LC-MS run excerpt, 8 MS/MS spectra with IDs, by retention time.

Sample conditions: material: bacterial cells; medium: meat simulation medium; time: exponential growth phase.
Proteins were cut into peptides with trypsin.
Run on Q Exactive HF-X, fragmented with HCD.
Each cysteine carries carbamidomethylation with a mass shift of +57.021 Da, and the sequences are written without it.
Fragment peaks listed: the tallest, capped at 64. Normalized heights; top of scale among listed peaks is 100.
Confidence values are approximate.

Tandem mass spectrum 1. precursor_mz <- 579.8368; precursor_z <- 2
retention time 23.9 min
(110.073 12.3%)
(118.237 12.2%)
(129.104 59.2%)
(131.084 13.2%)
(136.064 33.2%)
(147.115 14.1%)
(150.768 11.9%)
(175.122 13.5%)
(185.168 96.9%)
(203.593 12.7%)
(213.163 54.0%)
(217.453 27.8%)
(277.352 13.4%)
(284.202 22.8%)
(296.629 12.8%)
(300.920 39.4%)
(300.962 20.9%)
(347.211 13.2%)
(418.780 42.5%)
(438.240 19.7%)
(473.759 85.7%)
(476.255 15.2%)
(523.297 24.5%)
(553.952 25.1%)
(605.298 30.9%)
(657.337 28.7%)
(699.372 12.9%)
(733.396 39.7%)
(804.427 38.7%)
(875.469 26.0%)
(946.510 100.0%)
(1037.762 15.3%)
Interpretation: IVAAAKEEATR
Probability: 99%
Competing matches: none
Precursor error: +16.0 ppm | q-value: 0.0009 | Organism: Brochothrix thermosphacta
Identified fragments:
m/z 175.122: y1+
m/z 347.211: y3+
m/z 476.255: y4+
m/z 605.298: y5+
m/z 733.396: y6+
m/z 804.427: y7+
m/z 875.469: y8+
m/z 438.240: y8++
m/z 946.510: y9+
m/z 473.759: y9++
m/z 523.297: y10++
m/z 213.163: b2+
m/z 284.202: b3+
m/z 185.168: a2+

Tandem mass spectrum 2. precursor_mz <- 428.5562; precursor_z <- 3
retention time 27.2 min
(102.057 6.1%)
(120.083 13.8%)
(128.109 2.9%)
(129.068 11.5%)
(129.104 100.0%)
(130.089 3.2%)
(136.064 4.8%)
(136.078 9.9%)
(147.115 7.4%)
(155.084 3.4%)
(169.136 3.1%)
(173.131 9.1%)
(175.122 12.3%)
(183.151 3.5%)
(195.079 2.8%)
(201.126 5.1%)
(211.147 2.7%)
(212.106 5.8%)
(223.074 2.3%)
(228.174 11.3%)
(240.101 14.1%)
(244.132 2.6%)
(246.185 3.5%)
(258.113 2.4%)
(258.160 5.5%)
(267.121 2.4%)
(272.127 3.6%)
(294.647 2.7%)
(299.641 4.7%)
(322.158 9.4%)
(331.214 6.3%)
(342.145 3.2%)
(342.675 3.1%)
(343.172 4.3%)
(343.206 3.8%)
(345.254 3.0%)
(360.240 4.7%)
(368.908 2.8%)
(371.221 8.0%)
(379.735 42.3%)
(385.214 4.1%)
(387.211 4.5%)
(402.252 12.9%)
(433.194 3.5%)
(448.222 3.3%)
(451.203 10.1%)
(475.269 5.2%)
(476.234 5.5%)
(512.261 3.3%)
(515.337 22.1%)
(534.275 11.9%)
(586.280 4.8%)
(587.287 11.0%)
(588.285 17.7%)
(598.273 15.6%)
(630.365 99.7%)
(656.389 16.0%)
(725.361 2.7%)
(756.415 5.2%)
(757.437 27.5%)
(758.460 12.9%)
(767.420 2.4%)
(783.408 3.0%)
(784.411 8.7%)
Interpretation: KGFPESYDGKR
Probability: 90%
Competing matches: none
Precursor error: +12.6 ppm | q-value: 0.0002 | Organism: Brochothrix thermosphacta
Identified fragments:
m/z 175.122: y1+
m/z 360.240: y3+
m/z 475.269: y4+
m/z 725.361: y6+
m/z 476.234: y8++
m/z 102.057: imm. E
m/z 120.083: imm. F
m/z 136.078: imm. Y
Another precursor seems to contribute: VKDLAGVR [z=2] - b2+ 228.174, y3+ 331.214, y4+ 402.252, y5+ 515.337, y6+ 630.365, y7+ 758.460

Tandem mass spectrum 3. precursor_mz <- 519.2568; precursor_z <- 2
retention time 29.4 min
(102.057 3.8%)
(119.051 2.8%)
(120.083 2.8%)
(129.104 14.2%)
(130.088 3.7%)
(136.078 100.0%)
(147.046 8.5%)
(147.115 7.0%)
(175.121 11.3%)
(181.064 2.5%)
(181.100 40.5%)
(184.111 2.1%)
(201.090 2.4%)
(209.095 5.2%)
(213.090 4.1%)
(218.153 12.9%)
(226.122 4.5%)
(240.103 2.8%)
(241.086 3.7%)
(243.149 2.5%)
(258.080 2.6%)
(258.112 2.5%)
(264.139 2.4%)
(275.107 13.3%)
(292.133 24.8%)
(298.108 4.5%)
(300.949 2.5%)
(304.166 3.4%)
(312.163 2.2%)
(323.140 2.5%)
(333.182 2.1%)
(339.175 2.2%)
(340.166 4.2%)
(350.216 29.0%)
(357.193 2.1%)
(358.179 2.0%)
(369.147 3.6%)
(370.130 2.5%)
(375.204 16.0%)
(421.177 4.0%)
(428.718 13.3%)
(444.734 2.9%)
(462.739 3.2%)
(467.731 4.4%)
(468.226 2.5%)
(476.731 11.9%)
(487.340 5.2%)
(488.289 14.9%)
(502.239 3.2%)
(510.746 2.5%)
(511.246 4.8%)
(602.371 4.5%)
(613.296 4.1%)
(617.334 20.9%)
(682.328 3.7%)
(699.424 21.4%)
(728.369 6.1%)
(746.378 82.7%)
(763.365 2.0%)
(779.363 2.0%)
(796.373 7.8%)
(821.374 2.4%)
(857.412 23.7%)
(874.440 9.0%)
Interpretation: YQEEIAER
Probability: 99%
Competing matches: none
Precursor error: +15.9 ppm | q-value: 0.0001 | Organism: Brochothrix thermosphacta
Identified fragments:
m/z 175.121: y1+
m/z 304.166: y2+
m/z 375.204: y3+
m/z 488.289: y4+
m/z 617.334: y5+
m/z 746.378: y6+
m/z 874.440: y7+
m/z 292.133: b2+
m/z 421.177: b3+
m/z 357.193: y3-H2O+
m/z 358.179: y3-NH3+
m/z 728.369: y6-H2O+
m/z 857.412: y7-NH3+
m/z 428.718: y7-H2O++
m/z 275.107: b2-NH3+
m/z 264.139: a2+
m/z 510.746: p-NH3++
m/z 201.090: internal AE
m/z 240.103: internal QE-H2O
m/z 258.112: internal QE
m/z 102.057: imm. E
m/z 136.078: imm. Y
Another precursor seems to contribute: NKNYWDAK [z=2] - y1+ 147.115, y2+ 218.153, b2+ 243.149, y3+ 333.182, y5+ 682.328, y6+ 796.373, b6+ 821.374

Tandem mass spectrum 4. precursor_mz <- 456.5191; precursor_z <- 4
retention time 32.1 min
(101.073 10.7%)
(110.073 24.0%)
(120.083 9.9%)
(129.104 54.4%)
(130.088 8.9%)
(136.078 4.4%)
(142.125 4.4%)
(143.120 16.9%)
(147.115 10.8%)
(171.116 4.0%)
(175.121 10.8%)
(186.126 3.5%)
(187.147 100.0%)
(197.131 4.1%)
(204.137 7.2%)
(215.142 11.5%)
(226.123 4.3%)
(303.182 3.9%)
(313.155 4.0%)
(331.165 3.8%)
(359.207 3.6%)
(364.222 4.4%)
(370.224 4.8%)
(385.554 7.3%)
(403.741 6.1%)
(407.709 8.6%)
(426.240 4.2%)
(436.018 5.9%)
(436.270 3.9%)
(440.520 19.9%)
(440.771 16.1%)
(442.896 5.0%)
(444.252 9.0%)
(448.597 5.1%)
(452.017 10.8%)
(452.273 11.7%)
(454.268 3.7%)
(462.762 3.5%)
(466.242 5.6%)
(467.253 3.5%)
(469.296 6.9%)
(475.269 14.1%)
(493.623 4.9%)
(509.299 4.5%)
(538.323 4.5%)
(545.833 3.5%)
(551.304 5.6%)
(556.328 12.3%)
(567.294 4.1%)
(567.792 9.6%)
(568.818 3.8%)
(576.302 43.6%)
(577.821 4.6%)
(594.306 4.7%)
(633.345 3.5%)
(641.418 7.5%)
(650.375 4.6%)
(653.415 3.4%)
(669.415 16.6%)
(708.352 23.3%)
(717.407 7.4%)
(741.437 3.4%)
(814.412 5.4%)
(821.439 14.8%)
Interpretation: RVNVSIHTAKPGM(ox)VIGK
Probability: 99%
Competing matches: none
Precursor error: +12.4 ppm | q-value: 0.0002 | Organism: Brochothrix thermosphacta
Identified fragments:
m/z 147.115: y1+
m/z 204.137: y2+
m/z 717.407: y7+
m/z 359.207: y7++
m/z 509.299: y10++
m/z 385.554: y11+++
m/z 370.224: b3+
m/z 469.296: b4+
m/z 556.328: b5+
m/z 669.415: b6+
m/z 403.741: b7++
m/z 454.268: b8++
m/z 303.182: b8+++
m/z 129.104: y1-H2O+
m/z 130.088: y1-NH3+
m/z 186.126: y2-H2O+
m/z 568.818: y11-H2O++
m/z 120.083: b2-NH3++
m/z 538.323: b5-H2O+
m/z 641.418: a6+
m/z 440.520: p-CH4SO++++
m/z 452.017: p-H2O++++
m/z 110.073: imm. H
m/z 440.771: p-CH4SO++++ 13C

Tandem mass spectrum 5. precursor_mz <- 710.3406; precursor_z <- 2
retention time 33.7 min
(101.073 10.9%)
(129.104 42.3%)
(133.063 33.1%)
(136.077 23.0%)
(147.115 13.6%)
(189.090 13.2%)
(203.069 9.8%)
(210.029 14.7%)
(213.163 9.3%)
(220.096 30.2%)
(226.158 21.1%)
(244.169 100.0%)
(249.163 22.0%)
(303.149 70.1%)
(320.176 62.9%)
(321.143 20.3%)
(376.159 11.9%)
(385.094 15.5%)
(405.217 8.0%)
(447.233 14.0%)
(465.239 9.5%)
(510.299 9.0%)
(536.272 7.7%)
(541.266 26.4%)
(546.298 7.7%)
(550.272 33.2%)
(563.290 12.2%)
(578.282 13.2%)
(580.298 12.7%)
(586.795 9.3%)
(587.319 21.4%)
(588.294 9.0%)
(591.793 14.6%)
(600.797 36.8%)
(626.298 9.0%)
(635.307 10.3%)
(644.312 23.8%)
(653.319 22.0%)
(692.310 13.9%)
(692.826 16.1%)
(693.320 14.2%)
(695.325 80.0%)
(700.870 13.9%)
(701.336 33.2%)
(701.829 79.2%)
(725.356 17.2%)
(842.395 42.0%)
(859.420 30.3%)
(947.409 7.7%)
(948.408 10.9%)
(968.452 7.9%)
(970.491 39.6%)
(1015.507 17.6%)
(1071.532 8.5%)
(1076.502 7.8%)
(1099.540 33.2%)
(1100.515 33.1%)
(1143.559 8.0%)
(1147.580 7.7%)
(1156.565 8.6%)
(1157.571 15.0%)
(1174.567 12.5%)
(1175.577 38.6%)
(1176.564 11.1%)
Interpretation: YRPYDFKETSN
Probability: 99%
Competing matches: none
Precursor error: +14.1 ppm | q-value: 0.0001 | Organism: Brochothrix thermosphacta
Identified fragments:
m/z 133.063: y1+
m/z 220.096: y2+
m/z 321.143: y3+
m/z 578.282: y5+
m/z 725.356: y6+
m/z 1100.515: y9+
m/z 320.176: b2+
m/z 580.298: b4+
m/z 695.325: b5+
m/z 842.395: b6+
m/z 970.491: b7+
m/z 1099.540: b8+
m/z 550.272: b8++
m/z 600.797: b9++
m/z 644.312: b10++
m/z 203.069: y2-NH3+
m/z 303.149: b2-NH3+
m/z 541.266: b8-H2O++
m/z 591.793: b9-H2O++
m/z 635.307: b10-H2O++
m/z 701.336: p-H2O++
m/z 701.829: p-NH3++
m/z 189.090: internal TS
m/z 376.159: internal PYD
m/z 405.217: internal FKE
m/z 136.077: imm. Y

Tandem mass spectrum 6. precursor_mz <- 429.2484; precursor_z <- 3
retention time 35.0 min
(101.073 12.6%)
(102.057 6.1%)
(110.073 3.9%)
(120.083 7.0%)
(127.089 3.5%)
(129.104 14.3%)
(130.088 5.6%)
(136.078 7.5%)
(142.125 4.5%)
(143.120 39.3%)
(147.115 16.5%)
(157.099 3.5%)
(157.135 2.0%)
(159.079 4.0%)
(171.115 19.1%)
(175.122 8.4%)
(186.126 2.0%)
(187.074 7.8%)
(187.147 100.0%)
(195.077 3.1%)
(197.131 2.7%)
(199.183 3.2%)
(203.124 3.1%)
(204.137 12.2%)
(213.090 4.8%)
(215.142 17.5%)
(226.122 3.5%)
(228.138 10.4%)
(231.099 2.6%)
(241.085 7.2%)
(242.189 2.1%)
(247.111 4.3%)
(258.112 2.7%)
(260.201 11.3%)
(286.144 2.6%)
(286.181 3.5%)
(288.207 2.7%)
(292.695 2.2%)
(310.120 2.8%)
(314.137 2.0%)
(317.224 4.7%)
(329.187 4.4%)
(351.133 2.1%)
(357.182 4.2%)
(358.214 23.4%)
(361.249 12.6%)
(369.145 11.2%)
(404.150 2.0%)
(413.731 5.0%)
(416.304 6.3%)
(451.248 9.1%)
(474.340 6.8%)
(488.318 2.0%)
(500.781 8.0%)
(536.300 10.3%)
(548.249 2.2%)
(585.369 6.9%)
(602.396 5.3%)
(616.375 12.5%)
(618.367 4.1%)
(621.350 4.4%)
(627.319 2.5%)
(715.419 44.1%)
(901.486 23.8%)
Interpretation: TIAVGEPSDKLR
Probability: 99%
Competing matches: none
Precursor error: +15.2 ppm | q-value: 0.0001
Identified fragments:
m/z 175.122: y1+
m/z 288.207: y2+
m/z 416.304: y3+
m/z 618.367: y5+
m/z 715.419: y6+
m/z 358.214: y6++
m/z 901.486: y8+
m/z 451.248: y8++
m/z 500.781: y9++
m/z 536.300: y10++
m/z 215.142: b2+
m/z 286.181: b3+
m/z 413.731: y7-H2O++
m/z 197.131: b2-H2O+
m/z 187.147: a2+
m/z 129.104: internal VG-CO
m/z 143.120: internal AV-CO
m/z 157.099: internal VG
m/z 159.079: internal GE-CO
m/z 171.115: internal AV
m/z 187.074: internal GE
m/z 228.138: internal AVG
m/z 242.189: internal KL
m/z 286.144: internal VGE
m/z 314.137: internal EPS
m/z 357.182: internal AVGE
m/z 102.057: imm. E

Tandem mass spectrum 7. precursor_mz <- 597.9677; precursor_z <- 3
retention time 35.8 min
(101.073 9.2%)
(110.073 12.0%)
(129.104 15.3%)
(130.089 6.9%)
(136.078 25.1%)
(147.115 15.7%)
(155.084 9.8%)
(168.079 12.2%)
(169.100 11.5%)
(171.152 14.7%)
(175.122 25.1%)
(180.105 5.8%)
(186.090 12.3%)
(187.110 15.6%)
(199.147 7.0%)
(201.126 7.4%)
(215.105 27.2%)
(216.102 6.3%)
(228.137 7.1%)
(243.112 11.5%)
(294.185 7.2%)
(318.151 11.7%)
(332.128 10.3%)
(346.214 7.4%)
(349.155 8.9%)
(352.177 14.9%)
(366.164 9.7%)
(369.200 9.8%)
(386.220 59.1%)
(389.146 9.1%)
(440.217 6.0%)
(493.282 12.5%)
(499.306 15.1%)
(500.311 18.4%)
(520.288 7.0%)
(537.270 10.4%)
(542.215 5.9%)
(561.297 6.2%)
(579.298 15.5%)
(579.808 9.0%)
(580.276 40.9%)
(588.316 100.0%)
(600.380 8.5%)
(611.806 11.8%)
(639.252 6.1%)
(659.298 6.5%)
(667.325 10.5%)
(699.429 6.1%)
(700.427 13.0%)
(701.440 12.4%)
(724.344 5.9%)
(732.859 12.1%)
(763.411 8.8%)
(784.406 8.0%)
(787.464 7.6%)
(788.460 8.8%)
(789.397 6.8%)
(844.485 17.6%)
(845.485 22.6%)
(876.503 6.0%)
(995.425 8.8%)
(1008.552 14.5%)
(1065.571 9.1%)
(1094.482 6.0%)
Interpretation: VDINQTTGSM(ox)HVFAQK
Probability: 90%
Competing matches: none
Precursor error: +10.7 ppm | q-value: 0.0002 | Organism: Brochothrix thermosphacta
Identified fragments:
m/z 147.115: y1+
m/z 346.214: y3+
m/z 493.282: y4+
m/z 611.806: y11++
m/z 732.859: y13++
m/z 789.397: y14++
m/z 215.105: b2+
m/z 129.104: y1-H2O+
m/z 130.089: y1-NH3+
m/z 579.808: y11-CH4SO++
m/z 667.325: y12-NH3++
m/z 724.344: y13-NH3++
m/z 187.110: a2+
m/z 101.073: imm. Q
m/z 110.073: imm. H

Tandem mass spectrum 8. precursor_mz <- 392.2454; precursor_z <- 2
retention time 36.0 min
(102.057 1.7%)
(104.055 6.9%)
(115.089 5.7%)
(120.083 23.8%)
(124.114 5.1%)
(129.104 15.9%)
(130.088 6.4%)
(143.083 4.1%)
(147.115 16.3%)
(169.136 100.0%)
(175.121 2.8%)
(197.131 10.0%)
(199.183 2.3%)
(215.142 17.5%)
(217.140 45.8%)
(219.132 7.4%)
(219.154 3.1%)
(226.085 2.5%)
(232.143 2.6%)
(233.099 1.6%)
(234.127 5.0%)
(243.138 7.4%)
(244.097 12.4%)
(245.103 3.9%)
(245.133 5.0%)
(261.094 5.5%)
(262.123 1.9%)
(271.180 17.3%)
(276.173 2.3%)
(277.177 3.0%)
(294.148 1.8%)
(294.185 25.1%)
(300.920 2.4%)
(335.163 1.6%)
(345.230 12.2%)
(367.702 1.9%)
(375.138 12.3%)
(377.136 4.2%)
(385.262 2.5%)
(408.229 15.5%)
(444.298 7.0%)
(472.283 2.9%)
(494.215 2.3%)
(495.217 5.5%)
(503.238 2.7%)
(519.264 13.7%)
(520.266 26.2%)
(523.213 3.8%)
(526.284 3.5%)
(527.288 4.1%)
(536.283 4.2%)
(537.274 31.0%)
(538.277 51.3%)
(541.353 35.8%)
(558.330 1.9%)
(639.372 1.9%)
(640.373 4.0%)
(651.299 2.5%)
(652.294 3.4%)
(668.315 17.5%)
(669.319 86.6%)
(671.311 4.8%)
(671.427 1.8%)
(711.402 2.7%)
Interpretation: IEPVIGR
Probability: 90%
Competing matches: none
Precursor error: +14.3 ppm | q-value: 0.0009 | Organism: Brochothrix thermosphacta
Identified fragments:
m/z 175.121: y1+
m/z 232.143: y2+
m/z 345.230: y3+
m/z 444.298: y4+
m/z 541.353: y5+
m/z 271.180: y5++
m/z 243.138: b2+
m/z 215.142: a2+
m/z 102.057: imm. E